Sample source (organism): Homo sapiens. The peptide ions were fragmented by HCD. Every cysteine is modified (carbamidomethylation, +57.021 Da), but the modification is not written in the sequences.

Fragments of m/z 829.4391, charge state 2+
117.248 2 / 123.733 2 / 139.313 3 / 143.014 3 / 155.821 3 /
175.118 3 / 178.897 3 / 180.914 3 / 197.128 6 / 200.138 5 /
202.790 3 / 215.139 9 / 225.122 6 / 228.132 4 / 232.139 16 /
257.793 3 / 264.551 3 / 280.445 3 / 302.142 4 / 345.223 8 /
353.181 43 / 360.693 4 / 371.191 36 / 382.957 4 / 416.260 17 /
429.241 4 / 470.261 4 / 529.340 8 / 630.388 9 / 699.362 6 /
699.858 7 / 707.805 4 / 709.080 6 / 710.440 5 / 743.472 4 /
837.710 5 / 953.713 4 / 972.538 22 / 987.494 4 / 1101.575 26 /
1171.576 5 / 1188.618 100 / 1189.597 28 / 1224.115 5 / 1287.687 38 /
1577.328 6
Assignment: ELQVSENDLTLALGR (99%)
Mods: none | Formula: C70H120N20O26 | Monoisotopic mass: 1656.8683 Da | Cleavages seen: 11 of 14 | Protein's organism: Homo sapiens | Order not fixed by the main ion series: E1-Q3, N7-D8
Labelled peaks:
* 175.118 = y1+
* 200.138 = int QV-CO
* 215.139 = a2+
* 225.122 = b2-H2O+
* 228.132 = int QV
* 232.139 = y2+
* 345.223 = y3+
* 353.181 = b3-H2O+
* 371.191 = b3+
* 416.260 = y4+
* 470.261 = b4+
* 529.340 = y5+
* 630.388 = y6+
* 699.362 = y13-H2O++
* 699.858 = y13-NH3++
* 743.472 = y7+
* 972.538 = y9+
* 1101.575 = y10+
* 1171.576 = y11-NH3+
* 1188.618 = y11+
* 1287.687 = y12+